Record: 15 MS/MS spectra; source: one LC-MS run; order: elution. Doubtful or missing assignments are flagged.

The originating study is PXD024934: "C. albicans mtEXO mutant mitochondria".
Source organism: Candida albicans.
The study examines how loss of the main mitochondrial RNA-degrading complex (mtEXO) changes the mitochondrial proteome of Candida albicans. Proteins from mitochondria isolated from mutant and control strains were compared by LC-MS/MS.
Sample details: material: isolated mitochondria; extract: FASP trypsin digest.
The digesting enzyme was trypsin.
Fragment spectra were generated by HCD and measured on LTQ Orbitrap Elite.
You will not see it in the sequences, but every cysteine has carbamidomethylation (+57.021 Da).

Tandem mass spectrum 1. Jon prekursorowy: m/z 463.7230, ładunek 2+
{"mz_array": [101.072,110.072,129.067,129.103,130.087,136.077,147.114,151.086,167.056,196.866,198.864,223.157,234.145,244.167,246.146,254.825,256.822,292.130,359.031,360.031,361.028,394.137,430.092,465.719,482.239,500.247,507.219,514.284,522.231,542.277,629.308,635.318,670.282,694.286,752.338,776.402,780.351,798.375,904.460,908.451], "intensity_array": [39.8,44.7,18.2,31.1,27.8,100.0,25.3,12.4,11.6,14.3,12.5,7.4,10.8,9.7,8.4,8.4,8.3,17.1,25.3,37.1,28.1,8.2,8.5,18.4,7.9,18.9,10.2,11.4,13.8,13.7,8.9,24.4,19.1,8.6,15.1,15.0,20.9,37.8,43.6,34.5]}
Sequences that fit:
1) GAYIHSEK and a sodium ion in place of a proton (+21.982 Da), position not fixed by the fragments, probability 0.90
Identified fragments: 101.072: a(2), 110.072: imm H, 129.067: b(2), 129.103: y(1)-H2O, 130.087: y(1)-NH3, 136.077: imm Y, 147.114: y(1), 292.130: b(3), 514.284: a(5), 522.231: y(4), 542.277: b(5), 629.308: b(6), 635.318: y(5), 798.375: y(6)

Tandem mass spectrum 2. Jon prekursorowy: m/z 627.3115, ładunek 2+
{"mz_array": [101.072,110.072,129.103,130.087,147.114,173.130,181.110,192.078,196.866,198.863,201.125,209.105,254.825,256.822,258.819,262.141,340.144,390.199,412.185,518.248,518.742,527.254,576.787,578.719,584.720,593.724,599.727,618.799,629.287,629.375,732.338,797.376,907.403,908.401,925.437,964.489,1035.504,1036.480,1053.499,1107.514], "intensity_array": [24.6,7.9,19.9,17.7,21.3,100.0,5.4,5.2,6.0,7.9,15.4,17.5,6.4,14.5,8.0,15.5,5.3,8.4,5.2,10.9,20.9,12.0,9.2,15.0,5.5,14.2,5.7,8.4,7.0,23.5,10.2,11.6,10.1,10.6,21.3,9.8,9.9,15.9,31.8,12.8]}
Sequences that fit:
1) TVQQNTAVGADK, carrying a sodium ion in place of a proton (+21.982 Da) at an undetermined site, probability 0.90
Identified fragments: 101.072: imm Q, 129.103: y(1)-H2O, 130.087: y(1)-NH3, 147.114: y(1), 173.130: a(2), 201.125: b(2), 412.185: y(4), 518.248: y(10)-H2O++, 518.742: y(10)-NH3++, 527.254: y(10)++, 576.787: y(11)++, 618.799: prec-NH3++, 797.376: y(8), 925.437: y(9), 1036.480: y(10)-NH3, 1053.499: y(10), 1107.514: b(11)

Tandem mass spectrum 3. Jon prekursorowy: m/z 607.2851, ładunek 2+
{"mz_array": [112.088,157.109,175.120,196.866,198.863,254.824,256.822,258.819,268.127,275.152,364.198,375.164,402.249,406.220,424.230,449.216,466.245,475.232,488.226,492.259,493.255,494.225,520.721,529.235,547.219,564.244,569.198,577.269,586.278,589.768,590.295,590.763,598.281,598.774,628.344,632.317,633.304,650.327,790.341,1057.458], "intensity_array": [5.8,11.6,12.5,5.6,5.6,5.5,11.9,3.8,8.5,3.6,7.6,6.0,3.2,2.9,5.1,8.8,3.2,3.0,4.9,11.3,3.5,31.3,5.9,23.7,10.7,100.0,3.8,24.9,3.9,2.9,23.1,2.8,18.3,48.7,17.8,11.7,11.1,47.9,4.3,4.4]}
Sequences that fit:
1) RYEDPEVQR with a sodium ion in place of a proton (+21.982 Da); the site is not settled, probability 0.90
Identified fragments: 112.088: imm R-NH3, 157.109: y(1)-H2O, 175.120: y(1), 402.249: y(3), 449.216: b(3), 520.721: y(8)-NH3++, 529.235: y(8)++, 547.219: b(4)-NH3, 564.244: b(4), 598.281: prec-H2O++, 598.774: prec-NH3++, 632.317: y(5)-H2O, 633.304: y(5)-NH3, 650.327: y(5), 1057.458: y(8)

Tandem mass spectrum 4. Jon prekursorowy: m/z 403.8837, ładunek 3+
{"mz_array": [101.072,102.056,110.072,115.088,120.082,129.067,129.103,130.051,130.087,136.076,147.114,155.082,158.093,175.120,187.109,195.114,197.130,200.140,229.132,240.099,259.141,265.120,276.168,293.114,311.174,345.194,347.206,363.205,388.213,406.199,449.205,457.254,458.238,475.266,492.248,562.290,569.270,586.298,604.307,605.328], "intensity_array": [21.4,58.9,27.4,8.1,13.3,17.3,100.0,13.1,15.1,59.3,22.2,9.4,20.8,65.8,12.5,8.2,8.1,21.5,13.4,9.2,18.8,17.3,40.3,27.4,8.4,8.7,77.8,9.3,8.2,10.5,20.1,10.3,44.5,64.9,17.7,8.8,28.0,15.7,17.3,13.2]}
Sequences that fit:
1) AKYELEQATR picked at isotope +1, probability 0.99
Modifications: none
Share of listed intensity explained: 66%
Order not fixed by the main ion series: A1-K2
Identified fragments: 101.072: imm Q, 102.056: imm E, 136.076: imm Y, 158.093: y(1)-NH3, 175.120: y(1), 200.140: b(2), 229.132: y(4)-H2O++, 259.141: y(2)-NH3, 265.120: internal-YE-CO, 276.168: y(2), 293.114: internal-YE, 345.194: b(3)-H2O, 347.206: y(3), 363.205: b(3), 406.199: internal-YEL, 457.254: y(4)-H2O, 458.238: y(4)-NH3, 475.266: y(4), 492.248: b(4), 586.298: y(5)-H2O, 604.307: y(5), 605.328: b(5)

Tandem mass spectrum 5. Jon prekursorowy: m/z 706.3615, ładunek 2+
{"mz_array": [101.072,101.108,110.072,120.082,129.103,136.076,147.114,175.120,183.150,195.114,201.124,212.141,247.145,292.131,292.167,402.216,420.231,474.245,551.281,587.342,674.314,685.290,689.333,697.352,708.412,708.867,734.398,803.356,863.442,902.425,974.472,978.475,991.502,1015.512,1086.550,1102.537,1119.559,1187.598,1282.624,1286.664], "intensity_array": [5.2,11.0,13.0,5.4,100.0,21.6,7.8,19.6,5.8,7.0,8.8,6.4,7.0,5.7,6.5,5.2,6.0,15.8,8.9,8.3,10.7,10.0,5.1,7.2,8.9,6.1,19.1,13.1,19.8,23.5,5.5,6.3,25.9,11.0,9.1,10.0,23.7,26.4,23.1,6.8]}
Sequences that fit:
1) KYQQEFINNAR picked at isotope +1, probability 0.99
Modifications: none
Share of listed intensity explained: 45%
Order not fixed by the main ion series: F6-I7, N8-A10
Identified fragments: 101.072: imm Q, 101.108: a(1), 120.082: imm F, 136.076: imm Y, 175.120: y(1), 292.131: internal-YQ, 292.167: b(2), 402.216: b(3)-H2O, 420.231: b(3), 474.245: y(4), 551.281: y(9)-H2O++, 697.352: prec-NH3++, 734.398: y(6), 863.442: y(7), 974.472: y(8)-NH3, 991.502: y(8), 1102.537: y(9)-NH3, 1119.559: y(9), 1282.624: y(10)

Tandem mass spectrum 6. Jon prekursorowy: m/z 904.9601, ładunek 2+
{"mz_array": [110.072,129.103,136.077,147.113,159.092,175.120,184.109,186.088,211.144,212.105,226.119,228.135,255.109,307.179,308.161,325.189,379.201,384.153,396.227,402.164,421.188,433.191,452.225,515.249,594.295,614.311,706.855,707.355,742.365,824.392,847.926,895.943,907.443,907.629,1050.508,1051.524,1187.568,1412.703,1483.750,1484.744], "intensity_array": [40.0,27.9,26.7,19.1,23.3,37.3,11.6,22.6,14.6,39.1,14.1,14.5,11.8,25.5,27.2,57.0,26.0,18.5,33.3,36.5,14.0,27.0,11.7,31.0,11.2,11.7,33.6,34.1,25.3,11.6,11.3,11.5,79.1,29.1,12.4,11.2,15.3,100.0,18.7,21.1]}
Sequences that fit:
1) NPLAPQHEENILYNR picked at isotope +1, probability 0.99
Modifications: none
Share of listed intensity explained: 63%
Order not fixed by the main ion series: N1-P2, P5-Q6, E8-L12, Y13-N14
Identified fragments: 110.072: imm H, 136.077: imm Y, 175.120: y(1), 184.109: a(2), 211.144: internal-PL, 212.105: b(2), 226.119: internal-PQ, 228.135: internal-NI, 307.179: b(3)-H2O, 308.161: b(3)-NH3, 325.189: b(3), 379.201: b(4)-NH3, 396.227: b(4), 452.225: y(3), 594.295: y(9)++, 706.855: y(11)++, 707.355: y(11)++ 13C, 742.365: y(12)++, 895.943: prec-NH3++, 1050.508: y(8), 1187.568: y(9), 1412.703: y(11), 1483.750: y(12), 1484.744: y(12) 13C

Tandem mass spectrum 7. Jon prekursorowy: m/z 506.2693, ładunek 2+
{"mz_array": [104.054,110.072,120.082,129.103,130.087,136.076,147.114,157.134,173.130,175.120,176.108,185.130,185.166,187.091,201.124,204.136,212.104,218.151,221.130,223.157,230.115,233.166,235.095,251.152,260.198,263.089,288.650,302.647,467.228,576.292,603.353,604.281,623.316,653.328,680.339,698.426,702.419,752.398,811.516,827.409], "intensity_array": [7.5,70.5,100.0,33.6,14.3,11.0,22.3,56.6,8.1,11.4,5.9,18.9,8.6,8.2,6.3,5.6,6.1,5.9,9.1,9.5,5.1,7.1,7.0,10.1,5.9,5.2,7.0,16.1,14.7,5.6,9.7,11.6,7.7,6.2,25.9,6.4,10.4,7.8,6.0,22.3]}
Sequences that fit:
1) ALFGGNSFAK, probability 0.99
Modifications: none
Error: +5.4 ppm
Share of listed intensity explained: 51%
Order not fixed by the main ion series: A1-L2, G5-F8
Identified fragments: 120.082: imm F, 129.103: y(1)-H2O, 130.087: y(1)-NH3, 147.114: y(1), 157.134: a(2), 185.130: b(2), 201.124: y(2)-NH3, 218.151: y(2), 623.316: y(6), 680.339: y(7), 827.409: y(8)

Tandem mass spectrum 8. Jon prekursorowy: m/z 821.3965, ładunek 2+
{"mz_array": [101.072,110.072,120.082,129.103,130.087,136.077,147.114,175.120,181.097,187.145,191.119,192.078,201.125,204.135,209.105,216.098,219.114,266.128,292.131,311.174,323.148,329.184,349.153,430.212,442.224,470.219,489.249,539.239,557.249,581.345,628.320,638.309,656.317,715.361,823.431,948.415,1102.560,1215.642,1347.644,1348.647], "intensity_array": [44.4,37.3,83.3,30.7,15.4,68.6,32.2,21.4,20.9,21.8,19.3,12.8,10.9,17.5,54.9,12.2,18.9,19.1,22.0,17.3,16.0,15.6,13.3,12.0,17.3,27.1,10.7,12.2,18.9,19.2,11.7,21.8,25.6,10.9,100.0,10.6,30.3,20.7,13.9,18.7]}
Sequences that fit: no confident match

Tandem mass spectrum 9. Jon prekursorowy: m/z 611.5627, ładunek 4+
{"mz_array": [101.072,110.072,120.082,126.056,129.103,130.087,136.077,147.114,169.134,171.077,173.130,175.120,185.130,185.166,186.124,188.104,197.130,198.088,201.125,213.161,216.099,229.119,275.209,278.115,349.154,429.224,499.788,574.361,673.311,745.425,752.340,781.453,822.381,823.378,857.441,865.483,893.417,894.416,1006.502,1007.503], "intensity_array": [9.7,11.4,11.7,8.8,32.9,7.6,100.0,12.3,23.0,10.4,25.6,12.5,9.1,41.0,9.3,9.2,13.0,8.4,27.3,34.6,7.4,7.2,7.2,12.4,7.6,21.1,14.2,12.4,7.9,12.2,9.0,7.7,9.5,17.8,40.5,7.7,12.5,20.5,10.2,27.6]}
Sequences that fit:
1) QSPVVEDIEHDNLTYQGEIKK picked at isotope +1, probability 0.90
Modifications: none
Share of listed intensity explained: 39%
Order not fixed by the main ion series: Q1-S2, P3-T14, Y15-Q16, G17-I19
Identified fragments: 101.072: a(1), 110.072: imm H, 129.103: y(1)-H2O, 130.087: y(1)-NH3, 136.077: imm Y, 147.114: y(1), 188.104: a(2), 198.088: b(2)-H2O, 216.099: b(2), 275.209: y(2), 349.154: internal-YQG, 574.361: y(5), 673.311: b(12)-H2O++, 865.483: y(7), 1007.503: y(17)-NH3++

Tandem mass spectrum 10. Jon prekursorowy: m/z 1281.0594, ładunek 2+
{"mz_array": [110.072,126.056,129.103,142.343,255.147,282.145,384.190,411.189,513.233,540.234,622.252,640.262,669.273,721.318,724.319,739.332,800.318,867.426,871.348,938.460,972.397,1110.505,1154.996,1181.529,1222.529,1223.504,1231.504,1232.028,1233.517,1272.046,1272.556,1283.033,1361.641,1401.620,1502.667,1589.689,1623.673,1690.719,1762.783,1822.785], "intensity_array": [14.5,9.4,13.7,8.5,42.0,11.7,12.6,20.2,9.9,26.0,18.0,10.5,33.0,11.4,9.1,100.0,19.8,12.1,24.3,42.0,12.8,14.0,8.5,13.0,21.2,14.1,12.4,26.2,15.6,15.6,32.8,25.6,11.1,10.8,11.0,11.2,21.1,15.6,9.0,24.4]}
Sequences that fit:
1) PPSEEEMATSTGYAGDAKPEEEHV, probability 0.99
Modifications: none
Error: +5.1 ppm
Share of listed intensity explained: 77%
Order not fixed by the main ion series: P1-S3, G12-Y13, G15-D16, P19-E20
Identified fragments: 110.072: imm H, 255.147: y(2), 282.145: b(3), 384.190: y(3), 411.189: b(4), 513.233: y(4), 540.234: b(5), 622.252: internal-PEEEH, 669.273: b(6), 721.318: y(6)-H2O, 739.332: y(6), 800.318: b(7), 867.426: y(7), 871.348: b(8), 938.460: y(8), 972.397: b(9), 1110.505: y(10), 1181.529: y(11), 1222.529: b(23)++, 1223.504: y(23)-H2O++, 1272.046: prec-H2O++, 1272.556: prec-NH3++, 1401.620: y(13), 1502.667: y(14), 1589.689: y(15), 1623.673: b(16), 1822.785: b(18)

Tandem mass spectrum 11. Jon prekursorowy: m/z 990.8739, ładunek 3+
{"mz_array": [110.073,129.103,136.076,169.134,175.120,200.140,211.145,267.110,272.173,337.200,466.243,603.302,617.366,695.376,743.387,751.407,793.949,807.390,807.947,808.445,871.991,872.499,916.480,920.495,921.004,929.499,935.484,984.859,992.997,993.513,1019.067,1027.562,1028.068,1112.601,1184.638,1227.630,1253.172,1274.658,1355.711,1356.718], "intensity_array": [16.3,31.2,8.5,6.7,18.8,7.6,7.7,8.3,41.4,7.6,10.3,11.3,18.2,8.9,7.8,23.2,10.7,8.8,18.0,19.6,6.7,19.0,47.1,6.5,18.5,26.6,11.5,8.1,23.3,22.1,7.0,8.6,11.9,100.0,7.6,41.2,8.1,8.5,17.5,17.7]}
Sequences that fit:
1) KAHEHGFKPLELNIKDPVPSDIEISR picked at isotope +1, probability 0.99
Modifications: none
Share of listed intensity explained: 75%
Order not fixed by the main ion series: K1-A2, G6-F7, P9-E11, L12-N13, P17-V18, P19-D21, I22-S25
Identified fragments: 110.073: imm H, 175.120: y(1), 200.140: b(2), 211.145: internal-PL, 267.110: internal-HE, 337.200: b(3), 466.243: b(4), 603.302: b(5), 617.366: y(5), 751.407: b(13)++, 807.390: b(7), 807.947: b(14)++, 808.445: b(14)++ 13C, 871.991: b(15)++, 872.499: b(15)++ 13C, 916.480: y(8), 920.495: b(16)-H2O++, 921.004: b(16)-NH3++, 929.499: b(16)++, 935.484: b(8), 984.859: prec-NH3+++, 1019.067: b(18)-NH3++, 1027.562: b(18)++, 1028.068: b(18)++ 13C, 1112.601: y(10), 1227.630: y(11), 1274.658: b(11), 1355.711: y(12), 1356.718: y(12) 13C

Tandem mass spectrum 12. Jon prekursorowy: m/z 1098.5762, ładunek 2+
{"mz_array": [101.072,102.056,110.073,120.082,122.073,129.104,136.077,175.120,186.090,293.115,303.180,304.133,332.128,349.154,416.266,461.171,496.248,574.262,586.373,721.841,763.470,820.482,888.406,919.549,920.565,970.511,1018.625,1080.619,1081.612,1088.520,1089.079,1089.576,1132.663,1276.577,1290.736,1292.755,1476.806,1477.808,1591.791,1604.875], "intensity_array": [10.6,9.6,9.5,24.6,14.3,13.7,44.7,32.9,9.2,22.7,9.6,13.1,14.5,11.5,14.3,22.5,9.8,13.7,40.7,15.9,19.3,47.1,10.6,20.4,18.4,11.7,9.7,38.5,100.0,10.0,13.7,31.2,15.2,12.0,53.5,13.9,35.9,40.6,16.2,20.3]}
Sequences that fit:
1) QGYELQWGTNVVGPHLLQR picked at isotope +1, probability 0.99
Modifications: none
Share of listed intensity explained: 61%
Order not fixed by the main ion series: Q1-G2, E4-L5, G8-T9, P14-L16
Identified fragments: 101.072: a(1), 102.056: imm E, 110.073: imm H, 136.077: imm Y, 175.120: y(1), 186.090: b(2), 293.115: internal-YE, 303.180: y(2), 332.128: b(3)-NH3, 349.154: b(3), 416.266: y(3), 461.171: b(4)-NH3, 574.262: b(5)-NH3, 763.470: y(6), 820.482: y(7), 888.406: b(7)-NH3, 919.549: y(8), 1018.625: y(9), 1089.079: prec-H2O++, 1089.576: prec-NH3++, 1132.663: y(10), 1290.736: y(12), 1476.806: y(13), 1477.808: y(13) 13C, 1604.875: y(14)

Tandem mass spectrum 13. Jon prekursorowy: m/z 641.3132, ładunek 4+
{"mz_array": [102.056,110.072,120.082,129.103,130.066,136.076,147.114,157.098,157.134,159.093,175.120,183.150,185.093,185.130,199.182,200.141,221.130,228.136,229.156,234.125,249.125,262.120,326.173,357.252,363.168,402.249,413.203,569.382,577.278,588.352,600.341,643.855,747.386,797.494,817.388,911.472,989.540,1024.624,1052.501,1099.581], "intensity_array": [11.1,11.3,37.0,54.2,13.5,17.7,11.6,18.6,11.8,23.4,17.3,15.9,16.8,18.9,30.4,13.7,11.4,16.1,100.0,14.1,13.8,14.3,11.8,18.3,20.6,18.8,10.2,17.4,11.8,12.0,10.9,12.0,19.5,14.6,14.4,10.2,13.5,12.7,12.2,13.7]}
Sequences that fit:
1) CDWSHMLQLYKPLDGESVVQR picked at isotope +1, probability 0.25
2) CDWSHMLQ(deam)LYKPLDGESVVQR, probability 0.10
A deamidated peptide is hard to tell from a heavier isotope of the unmodified one.
Identified fragments (first sequence): 102.056: imm E, 110.072: imm H, 136.076: imm Y, 159.093: imm W, 175.120: y(1), 402.249: y(3), 588.352: y(5), 1099.581: y(10)

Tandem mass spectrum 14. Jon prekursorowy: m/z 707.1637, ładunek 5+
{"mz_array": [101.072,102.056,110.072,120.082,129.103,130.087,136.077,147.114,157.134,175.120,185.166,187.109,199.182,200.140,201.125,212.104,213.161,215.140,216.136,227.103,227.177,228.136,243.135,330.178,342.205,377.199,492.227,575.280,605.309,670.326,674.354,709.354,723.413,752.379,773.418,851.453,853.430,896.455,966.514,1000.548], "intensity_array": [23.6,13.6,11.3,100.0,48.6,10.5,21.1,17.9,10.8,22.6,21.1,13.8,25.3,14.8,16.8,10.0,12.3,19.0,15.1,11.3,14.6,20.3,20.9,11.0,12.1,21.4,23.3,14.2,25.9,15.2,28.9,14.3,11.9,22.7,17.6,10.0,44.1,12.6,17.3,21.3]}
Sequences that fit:
1) SKNPENFAQVIEIAEHAGKEEELITFLDMAR picked at isotope +2, probability 0.90
Modifications: none
Share of listed intensity explained: 67%
Order not fixed by the main ion series: S1-K2, P4-N6, F7-L23, M29-A30
Identified fragments: 101.072: imm Q, 102.056: imm E, 110.072: imm H, 120.082: imm F, 175.120: y(1), 185.166: internal-VI-CO, 199.182: internal-LI-CO, 200.140: internal-QV-CO, 212.104: internal-NP, 213.161: internal-VI, 215.140: internal-IT, 216.136: b(2), 227.103: internal-PE, 227.177: internal-LI, 228.136: internal-QV, 243.135: internal-IE, 330.178: b(3), 342.205: internal-VIE, 377.199: y(3), 492.227: y(4), 605.309: y(5), 670.326: b(6), 752.379: y(6), 853.430: y(7), 966.514: y(8)

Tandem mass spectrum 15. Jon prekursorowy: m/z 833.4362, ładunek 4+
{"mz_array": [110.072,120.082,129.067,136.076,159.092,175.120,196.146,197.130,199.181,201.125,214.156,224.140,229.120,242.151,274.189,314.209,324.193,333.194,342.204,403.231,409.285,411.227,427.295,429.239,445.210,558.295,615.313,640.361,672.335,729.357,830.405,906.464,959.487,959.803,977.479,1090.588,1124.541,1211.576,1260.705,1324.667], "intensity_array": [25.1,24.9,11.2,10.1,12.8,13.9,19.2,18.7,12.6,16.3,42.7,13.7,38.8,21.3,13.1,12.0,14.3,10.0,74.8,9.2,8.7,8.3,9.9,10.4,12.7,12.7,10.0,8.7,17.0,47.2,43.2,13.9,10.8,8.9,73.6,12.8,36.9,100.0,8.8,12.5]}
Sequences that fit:
1) QIVLFDTLIEHN(deam)STEETVAVLAHEIGHWK, probability 0.35
2) QIVLFDTLIEHNSTEETVAVLAHEIGHWK picked at isotope +1, probability 0.30
3) Q(deam)IVLFDTLIEHNSTEETVAVLAHEIGHWK, probability 0.05
Identified fragments (first sequence): 110.072: imm H, 120.082: imm F, 159.092: imm W, 214.156: a(2), 224.140: b(2)-H2O, 242.151: b(2), 324.193: b(3)-NH3, 333.194: y(2), 640.361: y(5), 906.464: y(7), 959.487: y(8)-H2O, 977.479: b(17)-H2O++, 1090.588: y(9)